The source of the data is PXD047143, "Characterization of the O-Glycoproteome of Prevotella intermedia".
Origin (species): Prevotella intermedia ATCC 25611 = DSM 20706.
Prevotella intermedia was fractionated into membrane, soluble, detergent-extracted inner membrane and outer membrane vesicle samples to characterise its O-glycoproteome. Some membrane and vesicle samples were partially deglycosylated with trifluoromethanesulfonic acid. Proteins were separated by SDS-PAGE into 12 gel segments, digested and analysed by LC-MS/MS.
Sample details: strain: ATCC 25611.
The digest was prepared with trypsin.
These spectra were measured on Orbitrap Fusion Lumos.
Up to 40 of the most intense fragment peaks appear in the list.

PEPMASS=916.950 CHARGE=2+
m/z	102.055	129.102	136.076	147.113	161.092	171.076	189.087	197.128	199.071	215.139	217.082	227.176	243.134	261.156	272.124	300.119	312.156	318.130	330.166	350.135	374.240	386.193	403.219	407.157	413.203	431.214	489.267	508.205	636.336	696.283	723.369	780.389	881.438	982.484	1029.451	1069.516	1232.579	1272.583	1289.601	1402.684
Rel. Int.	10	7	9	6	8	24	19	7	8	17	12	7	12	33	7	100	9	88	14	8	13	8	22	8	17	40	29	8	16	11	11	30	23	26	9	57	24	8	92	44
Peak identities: 147.113 y1 +K | 261.156 y2 +N | 374.240 y3 +I | 489.267 y4 +D | 636.336 y5 +F | 723.369 y6 +S | 780.389 y7 +G | 881.438 y8 +T | 982.484 y9 +T | 1069.516 y10 +S | 1232.579 y11 +Y | 1289.601 y12 +G | 1402.684 y13 +L | 189.087 b2 +TS | 318.130 b3 +E | 431.214 b4 +I | 129.102 y1-H2O | 1272.583 y12-NH3 | 171.076 b2-H2O | 300.119 b3-H2O | 413.203 b4-H2O | 161.092 a2 | 403.219 a4 | 199.071 int. SE-H2O | 215.139 int. EI-CO | 217.082 int. SE | 227.176 int. IL | 243.134 int. EI | 312.156 int. SEI-H2O | 330.166 int. SEI | 350.135 int. SFD | 407.157 int. GSFD | 102.055 imm(E) | 136.076 imm(Y)
Likeliest peptide: TSEILGYSTTGSFDINK (confident, 99%)
Intensity explained: 94%
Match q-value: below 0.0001
Precursor neutral mass: 1831.885 Da
Order not fixed by the main ion series: T1-S2